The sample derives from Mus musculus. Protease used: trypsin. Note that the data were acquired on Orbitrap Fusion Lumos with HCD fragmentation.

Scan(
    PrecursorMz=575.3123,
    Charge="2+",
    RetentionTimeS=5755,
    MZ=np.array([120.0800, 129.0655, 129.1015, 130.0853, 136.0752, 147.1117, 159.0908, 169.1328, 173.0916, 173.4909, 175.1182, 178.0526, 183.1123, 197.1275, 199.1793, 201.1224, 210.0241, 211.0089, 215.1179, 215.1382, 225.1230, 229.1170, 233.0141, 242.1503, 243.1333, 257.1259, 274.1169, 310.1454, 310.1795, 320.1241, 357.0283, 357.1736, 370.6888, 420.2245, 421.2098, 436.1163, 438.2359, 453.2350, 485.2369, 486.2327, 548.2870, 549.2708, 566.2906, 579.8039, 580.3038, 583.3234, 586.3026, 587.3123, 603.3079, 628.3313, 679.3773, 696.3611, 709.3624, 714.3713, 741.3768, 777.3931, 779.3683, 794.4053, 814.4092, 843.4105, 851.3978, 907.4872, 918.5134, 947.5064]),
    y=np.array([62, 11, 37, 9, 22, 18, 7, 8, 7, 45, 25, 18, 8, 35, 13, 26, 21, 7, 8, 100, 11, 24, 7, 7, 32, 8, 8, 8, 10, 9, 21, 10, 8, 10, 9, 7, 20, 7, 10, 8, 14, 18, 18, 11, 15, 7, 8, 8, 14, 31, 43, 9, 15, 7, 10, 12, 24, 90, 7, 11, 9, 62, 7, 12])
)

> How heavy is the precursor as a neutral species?
It is 1148.610 Da, since (m/z − 1.00728) × 2 gives that value.

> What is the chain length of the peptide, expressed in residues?
Residues: 9.

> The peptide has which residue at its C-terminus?
Lysine, symbol K.

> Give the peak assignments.
- y1 +K, 147.1117
- y2 +Y, 310.1795
- y3 +Q, 438.2359
- y4 +Q, 566.2906
- y5 +L, 679.3773
- y6 +D, 794.4053
- y7 +I, 907.4872
- b2 +EI, 243.1333
- y1-H2O, 129.1015
- y1-NH3, 130.0853
- y3-H2O, 420.2245
- y3-NH3, 421.2098
- y4-NH3, 549.2708
- b2-H2O, 225.1230
- b4-H2O, 453.2350
- a2, 215.1382
- int(ID-CO), 201.1224
- int(ID), 229.1170
- int(LQ), 242.1503
- int(QQ), 257.1259
- int(DLQ), 357.1736
- int(DLQQ), 485.2369
- imm Y, 136.0752

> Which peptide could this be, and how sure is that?
EIIDLQQYK
Confidence: confident

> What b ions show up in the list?
b2.

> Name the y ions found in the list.
y1, y2, y3, y4, y5, y6 and y7.

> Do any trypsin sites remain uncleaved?
No, none.